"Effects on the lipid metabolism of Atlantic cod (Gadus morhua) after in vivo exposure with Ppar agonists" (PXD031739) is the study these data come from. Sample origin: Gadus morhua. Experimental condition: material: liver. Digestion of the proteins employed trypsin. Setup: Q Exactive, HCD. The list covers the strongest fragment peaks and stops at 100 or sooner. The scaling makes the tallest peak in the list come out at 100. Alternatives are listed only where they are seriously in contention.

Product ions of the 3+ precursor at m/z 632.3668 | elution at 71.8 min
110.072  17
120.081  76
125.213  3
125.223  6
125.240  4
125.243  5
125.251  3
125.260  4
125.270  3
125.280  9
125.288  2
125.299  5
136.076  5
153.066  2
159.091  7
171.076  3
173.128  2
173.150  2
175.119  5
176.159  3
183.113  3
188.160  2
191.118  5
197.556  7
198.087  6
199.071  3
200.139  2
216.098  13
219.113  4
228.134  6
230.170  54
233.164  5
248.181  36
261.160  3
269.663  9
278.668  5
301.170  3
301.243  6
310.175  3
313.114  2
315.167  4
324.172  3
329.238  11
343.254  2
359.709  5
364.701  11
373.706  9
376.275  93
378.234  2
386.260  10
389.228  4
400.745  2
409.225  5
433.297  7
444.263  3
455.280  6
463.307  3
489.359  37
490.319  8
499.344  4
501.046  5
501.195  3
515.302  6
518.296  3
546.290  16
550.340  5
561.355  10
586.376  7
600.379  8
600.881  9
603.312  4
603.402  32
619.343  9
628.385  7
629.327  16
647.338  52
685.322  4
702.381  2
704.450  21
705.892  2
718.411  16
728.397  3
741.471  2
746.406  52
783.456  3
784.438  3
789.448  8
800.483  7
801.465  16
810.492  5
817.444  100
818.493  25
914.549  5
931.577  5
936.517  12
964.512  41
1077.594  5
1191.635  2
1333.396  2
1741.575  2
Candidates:
1) (tmt)-VGC(cam)TVAFLNTNIK(tmt) (high)
PTMs: a TMT 6/10/11-plex tag on the N-terminus, carbamidomethylation on C3 and a TMT 6/10/11-plex tag on K13
Chemical formula: C79[13C]8H145N19[15N]2O23S
Precursor mass error: +1.8 ppm
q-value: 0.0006
Taxon: Gadus morhua
Neutral mass: 1894.079 Da
Stretches of unproven order: none
Ion assignments:
  376.28 y1
  489.36 y2
  603.40 y3
  704.45 y4
  818.49 y5
  931.58 y6
  329.24 b1
  386.26 b2
  546.29 b3
  647.34 b4
  746.41 b5
  817.44 b6
  964.51 b7
  1077.59 b8
  1191.64 b9
  586.38 y3-NH3
  800.48 y5-H2O
  801.47 y5-NH3
  400.75 y5-H2O(2+)
  914.55 y6-NH3
  629.33 b4-H2O
  728.40 b5-H2O
  301.24 a1
  518.30 a3
  619.34 a4
  718.41 a5
  789.45 a6
  936.52 a7
  191.12 int(AF-CO)
  198.09 int(NT-H2O)
  200.14 int(LN-CO)
  216.10 int(NT)
  219.11 int(AF)
  228.13 int(LN)
  233.16 int(FL-CO)
  261.16 int(FL)
  120.08 imm F
  230.17 intact tag